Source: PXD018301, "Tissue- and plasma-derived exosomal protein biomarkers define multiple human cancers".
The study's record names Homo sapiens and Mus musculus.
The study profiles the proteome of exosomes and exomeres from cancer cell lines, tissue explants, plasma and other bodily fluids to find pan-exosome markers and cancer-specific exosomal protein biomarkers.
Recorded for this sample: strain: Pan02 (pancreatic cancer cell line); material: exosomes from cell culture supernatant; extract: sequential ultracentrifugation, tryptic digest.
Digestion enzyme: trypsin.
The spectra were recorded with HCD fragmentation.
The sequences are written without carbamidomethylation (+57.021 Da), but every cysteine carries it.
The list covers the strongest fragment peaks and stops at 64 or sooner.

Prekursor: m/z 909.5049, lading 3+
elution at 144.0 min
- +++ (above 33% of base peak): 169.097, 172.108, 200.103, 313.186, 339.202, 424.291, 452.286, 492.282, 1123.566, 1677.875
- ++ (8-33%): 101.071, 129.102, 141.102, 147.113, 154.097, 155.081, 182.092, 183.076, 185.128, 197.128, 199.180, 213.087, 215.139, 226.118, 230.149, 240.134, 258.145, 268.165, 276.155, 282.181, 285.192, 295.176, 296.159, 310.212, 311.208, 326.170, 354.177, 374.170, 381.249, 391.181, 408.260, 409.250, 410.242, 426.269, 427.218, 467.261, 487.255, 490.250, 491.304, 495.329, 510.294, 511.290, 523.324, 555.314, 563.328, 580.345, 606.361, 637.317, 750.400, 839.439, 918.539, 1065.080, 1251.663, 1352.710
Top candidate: QALLTAPALGLPDLTKPFELFVDEK (prob. 99%)
Modifications: none | Formula: C128H204N28O37 | Calculated monoisotopic mass: 2725.4942 Da | Precursor error: -0.5 ppm | Share of listed intensity explained: 80% | Order taken from the database: Q1-A2, T5-A6, P7-L11, P12-L14, P17-E19
Explained peaks: 147.11 -> y1 | 276.16 -> y2 | 391.18 -> y3 | 490.25 -> y4 | 637.32 -> y5 | 750.40 -> y6 | 1123.57 -> y9 | 1251.66 -> y10 | 1352.71 -> y11 | 1677.88 -> y14 | 839.44 -> y14²⁺ | 1065.08 -> y19²⁺ | 200.10 -> b2 | 313.19 -> b3 | 426.27 -> b4 | 129.10 -> y1-H2O | 258.15 -> y2-H2O | 182.09 -> b2-H2O | 183.08 -> b2-NH3 | 295.18 -> b3-H2O | 296.16 -> b3-NH3 | 408.26 -> b4-H2O | 510.29 -> b5-NH3 | 580.35 -> b6-H2O | 918.54 -> b10-H2O | 101.07 -> a1 | 172.11 -> a2 | 285.19 -> a3 | 141.10 -> internal-AP-CO | 169.10 -> internal-AP | 185.13 -> internal-AL | 197.13 -> internal-LT-H2O | 213.09 -> internal-PD | 215.14 -> internal-LT | 230.15 -> internal-TK | 240.13 -> internal-APA | 268.17 -> internal-GLP | 282.18 -> internal-PAL | 326.17 -> internal-LPD | 339.20 -> internal-PALG | 374.17 -> internal-PFE | 381.25 -> internal-LGLP | 427.22 -> internal-PDLT | 452.29 -> internal-PALGL | 487.26 -> internal-PFEL | 555.31 -> internal-PDLTK